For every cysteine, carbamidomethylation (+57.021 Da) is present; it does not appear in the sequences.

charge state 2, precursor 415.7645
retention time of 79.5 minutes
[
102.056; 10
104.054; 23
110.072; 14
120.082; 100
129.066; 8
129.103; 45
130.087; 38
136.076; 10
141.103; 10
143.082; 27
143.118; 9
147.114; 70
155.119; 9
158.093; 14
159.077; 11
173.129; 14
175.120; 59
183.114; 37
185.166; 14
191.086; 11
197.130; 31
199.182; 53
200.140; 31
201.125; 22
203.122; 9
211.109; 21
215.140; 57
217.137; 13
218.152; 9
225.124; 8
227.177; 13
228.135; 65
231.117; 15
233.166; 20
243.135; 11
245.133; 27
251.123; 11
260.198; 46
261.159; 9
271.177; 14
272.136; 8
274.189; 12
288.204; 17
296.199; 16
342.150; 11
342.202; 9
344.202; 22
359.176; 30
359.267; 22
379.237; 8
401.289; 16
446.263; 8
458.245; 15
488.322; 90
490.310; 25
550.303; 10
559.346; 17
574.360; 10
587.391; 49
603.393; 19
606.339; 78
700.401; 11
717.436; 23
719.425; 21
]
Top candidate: LNIMVIK - confident, 99%
Chemical formula: C38H71N9O9S
Mass error: +5.9 ppm
Intensity explained: 32%
Bonds covered: 6 of 6
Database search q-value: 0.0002
Protein match: T-complex protein 1 subunit delta (CAALFM_C402780WA, A0A1D8PLN3)
Taxon: Candida albicans
Neutral mass: 829.514 Da
Stretches of unproven order: none
Interpreted peaks: Imm-M = 104.054, y1-H2O = 129.103, y1-NH3 = 130.087, y1 = 147.114, a2 = 200.140, b2-NH3 = 211.109, b2 = 228.135, y2 = 260.198, int. IMV = 344.202, int. NIM = 359.176, y3 = 359.267, int. NIMV = 458.245, y4 = 490.310, y5 = 603.393, y6 = 717.436

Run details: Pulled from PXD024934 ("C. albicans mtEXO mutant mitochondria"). Sample: Candida albicans. Sample conditions: material: isolated mitochondria; extract: FASP trypsin digest. Protease used: trypsin. Spectra were acquired by HCD fragmentation; the instrument was LTQ Orbitrap Elite.